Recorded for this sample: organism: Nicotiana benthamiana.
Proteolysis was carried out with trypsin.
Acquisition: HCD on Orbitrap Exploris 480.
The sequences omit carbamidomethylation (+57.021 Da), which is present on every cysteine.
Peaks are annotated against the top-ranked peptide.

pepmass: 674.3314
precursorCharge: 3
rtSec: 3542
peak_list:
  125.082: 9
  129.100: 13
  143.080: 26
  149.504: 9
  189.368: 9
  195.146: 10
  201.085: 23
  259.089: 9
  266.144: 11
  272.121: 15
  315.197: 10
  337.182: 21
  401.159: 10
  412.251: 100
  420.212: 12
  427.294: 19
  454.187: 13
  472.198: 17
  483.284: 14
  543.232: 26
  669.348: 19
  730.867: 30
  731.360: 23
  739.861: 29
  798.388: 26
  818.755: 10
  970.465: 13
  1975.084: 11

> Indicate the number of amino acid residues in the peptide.
It contains 22 residues.

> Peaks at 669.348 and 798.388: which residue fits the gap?
Taking the difference yields 129.040, in agreement with glutamate (E), residue mass 129.043.

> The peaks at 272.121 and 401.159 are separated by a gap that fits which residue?
With a residue mass of 129.043, glutamate (E) matches the gap of 129.038.

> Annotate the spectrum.
129.100: y1-H2O
143.080: b2
201.085: int(AE)
259.089: int(EE)
266.144: int(APP)
272.121: b3
315.197: y3
337.182: int(AAPP)
401.159: b4
412.251: y4
454.187: b5-H2O
472.198: b5
483.284: y5
543.232: b6
669.348: y7
730.867: y16-H2O^2
731.360: y16-NH3^2
739.861: y16^2
798.388: y8
970.465: y10

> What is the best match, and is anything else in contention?
AAEEAAPPAATATAEGEAPPAK, probability 99%

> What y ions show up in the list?
y3, y4, y5, y7, y8, y10 and y16.

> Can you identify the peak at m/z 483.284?
It is y5 at m/z 483.284: the last 5 residues (APPAK), charge 1+.

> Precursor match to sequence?
That is an error of -1.3 ppm, since the calculated m/z is 674.3322.

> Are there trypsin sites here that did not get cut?
Zero missed sites.